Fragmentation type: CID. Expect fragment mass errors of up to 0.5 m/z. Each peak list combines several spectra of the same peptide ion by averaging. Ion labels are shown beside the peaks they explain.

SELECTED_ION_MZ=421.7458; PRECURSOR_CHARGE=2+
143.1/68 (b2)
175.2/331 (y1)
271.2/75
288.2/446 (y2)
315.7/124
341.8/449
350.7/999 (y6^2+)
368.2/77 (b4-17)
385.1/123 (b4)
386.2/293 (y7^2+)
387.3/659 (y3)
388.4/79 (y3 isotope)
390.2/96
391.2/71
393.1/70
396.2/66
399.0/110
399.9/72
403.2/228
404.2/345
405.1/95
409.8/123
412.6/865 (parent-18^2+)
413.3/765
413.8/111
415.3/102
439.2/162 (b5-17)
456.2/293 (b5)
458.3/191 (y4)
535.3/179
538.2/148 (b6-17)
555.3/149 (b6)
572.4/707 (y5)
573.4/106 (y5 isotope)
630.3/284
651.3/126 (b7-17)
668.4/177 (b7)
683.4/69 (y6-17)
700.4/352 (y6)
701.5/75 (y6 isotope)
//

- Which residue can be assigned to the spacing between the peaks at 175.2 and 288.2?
  With a residue mass of 113.1, leucine or isoleucine (L/I) matches the gap of 113.0.

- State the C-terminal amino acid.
  Arginine (R).

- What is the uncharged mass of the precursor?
  841.477 Da [(m/z − 1.00728) × 2].

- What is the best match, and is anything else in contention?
  1) AAQNAVLR, confident, 99%

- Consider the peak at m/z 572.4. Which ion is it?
  Ion y5 is the peak at m/z 572.4: the last 5 residues (NAVLR), charge 1+.

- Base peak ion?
  m/z 350.7, ion y6^2+, the last 6 residues (QNAVLR), charge 2+.

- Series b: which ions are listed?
  b2, b4, b5, b6 and b7.